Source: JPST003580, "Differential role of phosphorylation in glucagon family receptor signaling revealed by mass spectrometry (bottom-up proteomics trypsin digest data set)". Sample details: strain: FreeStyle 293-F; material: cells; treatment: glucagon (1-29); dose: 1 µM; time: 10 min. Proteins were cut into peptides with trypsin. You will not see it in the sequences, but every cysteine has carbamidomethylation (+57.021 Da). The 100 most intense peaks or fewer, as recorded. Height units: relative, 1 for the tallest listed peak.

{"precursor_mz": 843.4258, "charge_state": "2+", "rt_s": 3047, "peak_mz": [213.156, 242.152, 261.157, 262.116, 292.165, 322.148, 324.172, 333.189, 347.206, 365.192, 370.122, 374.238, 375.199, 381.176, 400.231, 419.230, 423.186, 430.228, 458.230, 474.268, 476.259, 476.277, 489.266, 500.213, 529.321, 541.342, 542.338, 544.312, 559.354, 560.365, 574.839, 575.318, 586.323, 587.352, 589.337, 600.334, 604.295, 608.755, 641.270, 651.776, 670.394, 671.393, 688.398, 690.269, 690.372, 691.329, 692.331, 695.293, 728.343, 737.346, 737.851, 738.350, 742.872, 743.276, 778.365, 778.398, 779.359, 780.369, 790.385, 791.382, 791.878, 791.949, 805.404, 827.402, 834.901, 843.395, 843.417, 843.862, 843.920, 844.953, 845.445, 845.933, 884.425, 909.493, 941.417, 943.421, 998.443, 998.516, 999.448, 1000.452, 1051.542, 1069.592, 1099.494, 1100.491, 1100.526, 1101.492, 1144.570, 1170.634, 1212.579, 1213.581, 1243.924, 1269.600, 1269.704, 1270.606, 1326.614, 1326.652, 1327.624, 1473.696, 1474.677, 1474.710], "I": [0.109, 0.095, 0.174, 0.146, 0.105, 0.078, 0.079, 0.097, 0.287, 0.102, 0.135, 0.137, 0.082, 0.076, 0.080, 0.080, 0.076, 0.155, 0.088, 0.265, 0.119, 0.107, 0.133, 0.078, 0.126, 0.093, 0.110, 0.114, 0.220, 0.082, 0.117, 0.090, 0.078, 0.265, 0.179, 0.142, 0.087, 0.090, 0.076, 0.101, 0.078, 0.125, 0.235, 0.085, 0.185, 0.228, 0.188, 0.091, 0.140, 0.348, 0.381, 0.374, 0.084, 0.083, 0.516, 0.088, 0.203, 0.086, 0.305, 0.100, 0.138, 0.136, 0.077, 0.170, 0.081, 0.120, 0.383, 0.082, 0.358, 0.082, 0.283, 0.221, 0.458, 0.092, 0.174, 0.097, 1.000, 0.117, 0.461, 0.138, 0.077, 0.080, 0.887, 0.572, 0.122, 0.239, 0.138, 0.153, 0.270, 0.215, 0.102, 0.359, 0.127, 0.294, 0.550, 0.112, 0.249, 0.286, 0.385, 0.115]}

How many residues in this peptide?
The peptide has 16 residues.

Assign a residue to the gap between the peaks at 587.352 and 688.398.
For a gap of 101.046, the match is threonine (T), with residue mass 101.048.

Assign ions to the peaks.
ion	m/z
y2	261.16
y3	374.24
y4	489.27
y5	604.30
y6	691.33
y7	778.37
y8	941.42
y9	998.44
y10	1099.49
y11	1212.58
y12	1269.60
y13	1326.61
y14	1473.70
y14++	737.35
b2	213.16
b5	474.27
b6	587.35
b7	688.40
y14-H2O++	728.34
b7-H2O	670.39
parent-NH3++	834.90
parent++	843.42
y6 M+1	692.33
y14++ M+1	737.85
y14++ M+2	738.35
parent++ M+1	843.92
y9 M+1	999.45
y9 M+2	1000.45
y10 M+1	1100.49
y10 M+2	1101.49
y11 M+1	1213.58
y12 M+1	1270.61
y13 M+1	1327.62
y14 M+1	1474.71

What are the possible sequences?
VIFGGLTGYSSDDINK
Assignment confidence: very high

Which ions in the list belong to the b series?
b2, b5, b6 and b7.

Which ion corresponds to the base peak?
m/z 998.443 is labelled y9, which refers to the last 9 residues (GYSSDDINK), charge 1+.

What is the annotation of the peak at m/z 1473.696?
Ion: y14. m/z: 1473.696. Corresponds to the last 14 residues (FGGLTGYSSDDINK), charge 1+.